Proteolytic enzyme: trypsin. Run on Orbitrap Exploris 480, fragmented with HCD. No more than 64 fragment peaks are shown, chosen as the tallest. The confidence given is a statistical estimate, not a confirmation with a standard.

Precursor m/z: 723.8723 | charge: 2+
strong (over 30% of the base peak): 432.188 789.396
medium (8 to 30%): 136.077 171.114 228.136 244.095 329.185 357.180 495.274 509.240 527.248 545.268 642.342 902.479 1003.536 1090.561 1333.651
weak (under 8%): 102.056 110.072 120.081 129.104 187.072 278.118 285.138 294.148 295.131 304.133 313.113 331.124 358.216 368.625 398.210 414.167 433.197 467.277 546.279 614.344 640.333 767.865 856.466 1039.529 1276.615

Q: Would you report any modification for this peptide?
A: No reportable modification.

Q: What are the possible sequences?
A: IGGESTLPFLHFE, 99%

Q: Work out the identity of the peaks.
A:
295.131,y2 +FE
432.188,y3 +H
545.268,y4 +L
789.396,y6 +PF
1003.536,y8 +TL
1090.561,y9 +S
1276.615,y11 +GE
1333.651,y12 +G
171.114,b2 +IG
228.136,b3 +G
357.180,b4 +E
902.479,b9
527.248,b6-H2O
640.333,b7-H2O
329.185,a4
187.072,internal GE
244.095,internal GGE
285.138,internal HF
331.124,internal GGES
358.216,internal LPF
495.274,internal PFLH
642.342,internal PFLHF
102.056,imm E
110.072,imm H
120.081,imm F

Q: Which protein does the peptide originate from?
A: Acetyl-CoA decarbonylase/synthase complex subunit delta (GFC01_12455, A0A6N7ISL8, Desulfofundulus thermobenzoicus), residues 28 to 40; the same sequence is also encoded elsewhere (other genes: 1).

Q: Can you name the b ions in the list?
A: b2, b3, b4 and b9.

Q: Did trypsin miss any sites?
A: Missed sites: 0.

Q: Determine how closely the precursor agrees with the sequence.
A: We calculate m/z 723.8668, so the error is +7.6 ppm.